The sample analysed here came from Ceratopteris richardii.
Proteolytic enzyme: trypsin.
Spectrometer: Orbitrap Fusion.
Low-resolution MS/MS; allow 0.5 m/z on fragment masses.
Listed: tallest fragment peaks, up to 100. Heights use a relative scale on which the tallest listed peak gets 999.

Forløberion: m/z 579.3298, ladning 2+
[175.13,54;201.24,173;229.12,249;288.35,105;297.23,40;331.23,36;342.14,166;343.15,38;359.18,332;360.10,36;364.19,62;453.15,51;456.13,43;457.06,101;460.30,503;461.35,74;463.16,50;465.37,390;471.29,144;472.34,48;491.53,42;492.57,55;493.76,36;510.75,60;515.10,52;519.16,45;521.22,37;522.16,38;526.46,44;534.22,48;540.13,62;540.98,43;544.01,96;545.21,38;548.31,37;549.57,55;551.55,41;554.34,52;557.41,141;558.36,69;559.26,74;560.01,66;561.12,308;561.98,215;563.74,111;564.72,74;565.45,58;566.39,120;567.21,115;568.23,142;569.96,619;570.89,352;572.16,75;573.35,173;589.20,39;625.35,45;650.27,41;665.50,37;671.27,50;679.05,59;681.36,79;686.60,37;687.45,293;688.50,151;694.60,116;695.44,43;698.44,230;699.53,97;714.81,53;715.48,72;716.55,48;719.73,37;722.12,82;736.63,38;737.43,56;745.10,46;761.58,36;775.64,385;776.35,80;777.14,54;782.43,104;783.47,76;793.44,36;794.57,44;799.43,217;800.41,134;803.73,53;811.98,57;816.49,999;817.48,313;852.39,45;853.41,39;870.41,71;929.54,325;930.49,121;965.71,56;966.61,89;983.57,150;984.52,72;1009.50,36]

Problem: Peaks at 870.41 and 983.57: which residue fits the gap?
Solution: It works out to 113.16, which fits leucine or isoleucine (L/I) (residue mass 113.08).

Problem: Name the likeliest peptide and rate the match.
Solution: DLIENLTALR - 0.99

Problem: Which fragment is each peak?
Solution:
175.13 y1
288.35 y2
359.18 y3
460.30 y4
573.35 y5
687.45 y6
816.49 y7
929.54 y8
465.37 y8++
229.12 b2
342.14 b3
471.29 b4
698.44 b6
799.43 b7
870.41 b8
983.57 b9
453.15 b4-H2O
568.23 b5-NH3
681.36 b6-NH3
782.43 b7-NH3
852.39 b8-H2O
966.61 b9-NH3
201.24 a2
569.96 parent-H2O++
360.10 y3 13C
461.35 y4 13C
472.34 b4 13C
688.50 y6 13C
699.53 b6 13C
800.41 b7 13C
817.48 y7 13C
930.49 y8 13C
984.52 b9 13C

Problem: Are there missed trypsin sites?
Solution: Missed cleavages: none.

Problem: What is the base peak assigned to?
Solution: Assignment for m/z 816.49: y7, i.e. the last 7 residues (ENLTALR), charge 1+.

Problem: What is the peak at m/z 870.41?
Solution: m/z 870.41, ion b8, the first 8 residues (DLIENLTA), charge 1+.